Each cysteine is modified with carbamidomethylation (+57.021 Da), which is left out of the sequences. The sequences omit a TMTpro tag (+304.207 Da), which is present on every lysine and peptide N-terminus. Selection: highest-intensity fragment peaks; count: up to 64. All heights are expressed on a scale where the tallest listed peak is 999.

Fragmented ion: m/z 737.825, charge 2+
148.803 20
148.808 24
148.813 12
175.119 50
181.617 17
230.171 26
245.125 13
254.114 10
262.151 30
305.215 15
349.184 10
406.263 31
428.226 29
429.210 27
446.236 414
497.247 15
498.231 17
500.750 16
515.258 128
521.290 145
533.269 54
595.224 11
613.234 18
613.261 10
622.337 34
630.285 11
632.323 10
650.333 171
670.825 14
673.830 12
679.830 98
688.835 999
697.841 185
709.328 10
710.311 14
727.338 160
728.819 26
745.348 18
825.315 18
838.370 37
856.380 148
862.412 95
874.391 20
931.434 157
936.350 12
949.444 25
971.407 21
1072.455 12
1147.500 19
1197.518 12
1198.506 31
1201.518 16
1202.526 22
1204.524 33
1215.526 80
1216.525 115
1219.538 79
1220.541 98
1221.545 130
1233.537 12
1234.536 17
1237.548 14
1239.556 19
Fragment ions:
175.119,y1 +R
262.151,y2 +S
349.184,y3 +S
446.236,y4 +P
613.234,y5 +S(ph)
825.315,y7 +PD
406.263,b1 +T
521.290,b2 +D
650.333,b3 +E
862.412,b5 +PD
245.125,y2-NH3
428.226,y4-H2O
429.210,y4-NH3
515.258,y5-H3PO4
595.224,y5-H2O
630.285,y6-H3PO4
727.338,y7-H3PO4
856.380,y8-H3PO4
936.350,y8-H2O
971.407,y9-H3PO4
632.323,b3-H2O
931.434,b6-H3PO4
622.337,a3
688.835,precursor-H3PO4 2+
728.819,precursor-H2O 2+
305.215,intact tag
Proposed peptide: TDEPDS(ph)PSSR (confidence 99%)
Explained intensity: 67% | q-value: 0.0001 | Source protein: Dixin (Dixdc1, Q80Y83) | Location: 282-291 | Protein's organism: Mus musculus | Precursor neutral mass: 1473.635 Da

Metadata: The biological source of the sample is Mus musculus. Recorded for this sample: strain: C57BL/6J; material: substantia nigra; extract: phosphopeptide enrichment (Fe-NTA); method: TMTpro multiplex, Orbitrap LC-MS/MS; mixed conditions: alpha-synuclein monomer or preformed fibril injection, normoxia (21% oxygen) or hypoxia (11% oxygen). Enzymatic digestion was performed using trypsin. Fragmentation: HCD.